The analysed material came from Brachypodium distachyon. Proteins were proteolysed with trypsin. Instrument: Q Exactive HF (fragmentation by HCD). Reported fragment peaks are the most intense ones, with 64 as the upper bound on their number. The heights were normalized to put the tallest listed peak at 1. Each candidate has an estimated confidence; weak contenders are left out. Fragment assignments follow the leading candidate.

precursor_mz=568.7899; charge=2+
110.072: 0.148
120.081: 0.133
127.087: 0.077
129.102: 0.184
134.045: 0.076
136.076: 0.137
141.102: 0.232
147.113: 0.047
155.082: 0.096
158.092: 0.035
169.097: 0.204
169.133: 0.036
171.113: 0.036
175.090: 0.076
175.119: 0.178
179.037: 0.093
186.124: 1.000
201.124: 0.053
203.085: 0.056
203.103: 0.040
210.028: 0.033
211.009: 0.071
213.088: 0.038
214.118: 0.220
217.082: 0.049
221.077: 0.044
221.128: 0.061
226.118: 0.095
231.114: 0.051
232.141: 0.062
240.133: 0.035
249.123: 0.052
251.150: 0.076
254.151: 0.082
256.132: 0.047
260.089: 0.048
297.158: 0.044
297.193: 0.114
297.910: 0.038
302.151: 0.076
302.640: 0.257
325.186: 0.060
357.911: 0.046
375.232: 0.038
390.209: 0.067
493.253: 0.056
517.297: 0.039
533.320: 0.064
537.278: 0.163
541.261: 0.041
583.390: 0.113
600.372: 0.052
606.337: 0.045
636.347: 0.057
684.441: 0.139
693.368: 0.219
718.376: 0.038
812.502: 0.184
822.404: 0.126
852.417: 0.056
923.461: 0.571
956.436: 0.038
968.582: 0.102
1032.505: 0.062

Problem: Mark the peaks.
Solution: 175.119 is y1 +R | 232.141 is y2 +G | 493.253 is y4 +NF | 606.337 is y5 +L | 693.368 is y6 +S | 822.404 is y7 +E | 923.461 is y8 +T | 214.118 is b2 +NV | 158.092 is y1-17 | 297.158 is b3-18 | 186.124 is a2 | 120.081 is immonium F

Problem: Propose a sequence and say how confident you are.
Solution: NVTESLNFGR [0.99]

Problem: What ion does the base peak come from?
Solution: The ion a2 accounts for m/z 186.124: the first 2 residues (NV), charge 1+, minus CO.